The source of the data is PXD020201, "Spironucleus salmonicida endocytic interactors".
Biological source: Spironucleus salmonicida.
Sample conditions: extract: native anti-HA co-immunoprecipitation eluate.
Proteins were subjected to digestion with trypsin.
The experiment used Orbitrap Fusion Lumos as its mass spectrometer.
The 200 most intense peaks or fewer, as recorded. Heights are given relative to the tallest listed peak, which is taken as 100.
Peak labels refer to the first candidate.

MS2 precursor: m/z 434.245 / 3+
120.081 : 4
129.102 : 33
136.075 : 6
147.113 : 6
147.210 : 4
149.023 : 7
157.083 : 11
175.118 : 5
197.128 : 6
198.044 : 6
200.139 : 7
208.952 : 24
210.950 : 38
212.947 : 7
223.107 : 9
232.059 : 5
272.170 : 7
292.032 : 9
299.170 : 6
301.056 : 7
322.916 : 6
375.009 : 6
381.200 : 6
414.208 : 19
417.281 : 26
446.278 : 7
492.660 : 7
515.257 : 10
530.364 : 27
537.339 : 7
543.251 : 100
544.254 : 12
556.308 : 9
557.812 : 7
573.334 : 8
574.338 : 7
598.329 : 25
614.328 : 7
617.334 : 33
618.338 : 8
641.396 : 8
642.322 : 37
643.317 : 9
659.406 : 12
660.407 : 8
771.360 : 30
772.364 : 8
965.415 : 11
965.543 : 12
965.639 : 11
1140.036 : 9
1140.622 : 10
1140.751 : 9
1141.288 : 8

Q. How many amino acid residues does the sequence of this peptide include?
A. It contains 11 residues.

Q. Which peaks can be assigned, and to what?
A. [(147.113, "y1"), (417.281, "y4"), (530.364, "y5"), (659.406, "y6"), (414.208, "b3"), (543.251, "b4"), (642.322, "b5"), (771.360, "b6"), (129.102, "y1-18"), (200.139, "y2-18"), (641.396, "y6-18"), (515.257, "a4"), (614.328, "a5"), (544.254, "b4+i"), (660.407, "y6+i"), (772.364, "b6+i")]

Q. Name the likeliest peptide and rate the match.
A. RQEEVEIAKAK - confident, 99%